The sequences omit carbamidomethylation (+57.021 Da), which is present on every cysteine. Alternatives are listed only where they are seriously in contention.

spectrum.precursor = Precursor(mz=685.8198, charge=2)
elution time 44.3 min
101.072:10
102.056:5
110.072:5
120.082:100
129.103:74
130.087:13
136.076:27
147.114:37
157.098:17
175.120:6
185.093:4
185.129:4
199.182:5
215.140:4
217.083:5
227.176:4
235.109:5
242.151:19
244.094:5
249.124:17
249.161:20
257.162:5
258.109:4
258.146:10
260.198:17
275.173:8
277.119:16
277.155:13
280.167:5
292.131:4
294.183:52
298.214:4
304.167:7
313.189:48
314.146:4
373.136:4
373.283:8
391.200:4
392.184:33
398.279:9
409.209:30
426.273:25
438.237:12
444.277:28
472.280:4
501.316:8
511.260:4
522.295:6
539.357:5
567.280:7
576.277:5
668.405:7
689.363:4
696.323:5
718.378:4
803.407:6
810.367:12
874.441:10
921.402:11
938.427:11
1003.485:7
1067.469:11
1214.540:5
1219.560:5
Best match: GVFEQNEEYQK [99%]
Mods: none
Theoretical neutral mass: 1369.6150 Da
Precursor error: +7.3 ppm
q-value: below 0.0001
From protein: Carboxylic ester hydrolase (CAALFM_C203140CA, A0A1D8PGT1)
Position in protein: 374-384
Taxon: Candida albicans
Peak annotations: y1 147.114 | y2 275.173 | y3 438.237 | y4 567.280 | y5 696.323 | y6 810.367 | y7 938.427 | y8 1067.469 | y9 1214.540 | b2 157.098 | b3 304.167 | y1-NH3 130.087 | y2-H2O 257.162 | y2-NH3 258.146 | y7-NH3 921.402 | a2 129.103 | internal NE 244.094 | internal FE-CO 249.124 | internal EQ 258.109 | internal FE 277.119 | internal YQ 292.131 | internal NEE 373.136 | immonium Q 101.072 | immonium E 102.056 | immonium F 120.082 | immonium Y 136.076

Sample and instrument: Source species: Candida albicans. Conditions of this sample: material: isolated mitochondria; extract: FASP trypsin digest. Protease: trypsin. Instrument and fragmentation method: LTQ Orbitrap Elite, HCD.